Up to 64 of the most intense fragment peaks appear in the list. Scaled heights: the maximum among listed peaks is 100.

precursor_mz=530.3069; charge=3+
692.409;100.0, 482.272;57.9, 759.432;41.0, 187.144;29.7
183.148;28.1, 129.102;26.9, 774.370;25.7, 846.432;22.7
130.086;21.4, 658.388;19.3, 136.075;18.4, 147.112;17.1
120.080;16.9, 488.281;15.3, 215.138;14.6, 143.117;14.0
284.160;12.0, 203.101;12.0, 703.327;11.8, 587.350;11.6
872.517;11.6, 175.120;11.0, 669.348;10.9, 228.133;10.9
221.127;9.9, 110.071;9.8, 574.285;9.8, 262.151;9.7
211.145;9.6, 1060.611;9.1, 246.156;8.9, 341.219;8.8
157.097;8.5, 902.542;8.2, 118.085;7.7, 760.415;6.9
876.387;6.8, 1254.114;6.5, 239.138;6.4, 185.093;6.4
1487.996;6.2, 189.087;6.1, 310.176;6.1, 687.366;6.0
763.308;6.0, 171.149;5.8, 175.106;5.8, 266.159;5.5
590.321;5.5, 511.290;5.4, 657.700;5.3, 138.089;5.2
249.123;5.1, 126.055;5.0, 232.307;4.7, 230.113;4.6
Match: TTGAVVTGPIPLPTHK
Posterior probability: 90%
Also possible: none
Mods: none | Calculated monoisotopic mass: 1587.8984 Da | Matched intensity: 41% | Cleavages seen: 6 of 15 | Source protein: Small ribosomal subunit protein uS10 (rpsJ, A5FMY2) | Residues: 30-45 | Species: Flavobacterium johnsoniae | Measured neutral mass: 1587.899 Da
Identified fragments:
692.409;100.0 y6+, 482.272;57.9 y4+, 759.432;41.0 ?, 187.144;29.7 ?
183.148;28.1 ?, 129.102;26.9 y1-H2O+, 774.370;25.7 ?, 846.432;22.7 ?
130.086;21.4 y1-NH3+, 658.388;19.3 ?, 136.075;18.4 ?, 147.112;17.1 y1+
120.080;16.9 ?, 488.281;15.3 ?, 215.138;14.6 ?, 143.117;14.0 ?
284.160;12.0 ?, 203.101;12.0 b2+, 703.327;11.8 ?, 587.350;11.6 ?
872.517;11.6 ?, 175.120;11.0 ?, 669.348;10.9 b8-H2O+, 228.133;10.9 int(GAV)
221.127;9.9 ?, 110.071;9.8 imm(H), 574.285;9.8 ?, 262.151;9.7 ?
211.145;9.6 ?, 1060.611;9.1 y10+, 246.156;8.9 ?, 341.219;8.8 ?
157.097;8.5 ?, 902.542;8.2 y8+, 118.085;7.7 ?, 760.415;6.9 ?
876.387;6.8 ?, 1254.114;6.5 ?, 239.138;6.4 ?, 185.093;6.4 b2-H2O+
1487.996;6.2 ?, 189.087;6.1 ?, 310.176;6.1 ?, 687.366;6.0 b8+
763.308;6.0 ?, 171.149;5.8 ?, 175.106;5.8 a2+, 266.159;5.5 y2-H2O+
590.321;5.5 ?, 511.290;5.4 b6-H2O+, 657.700;5.3 ?, 138.089;5.2 ?
249.123;5.1 ?, 126.055;5.0 ?, 232.307;4.7 ?, 230.113;4.6 int(TGA)

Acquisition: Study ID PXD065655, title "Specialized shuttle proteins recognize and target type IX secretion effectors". Origin (species): Flavobacterium johnsoniae. The sample: strain: CJ1827 (streptomycin-resistant derivative of ATCC 17061); material: cell lysate; medium: Casitone Yeast Extract (CYE); extract: anti-GFP co-immunoprecipitation after DSSO cross-linking. The protease here was trypsin. MS instrument: Q Exactive Plus. The software merged each recognised isotope cluster into one peak at charge 1.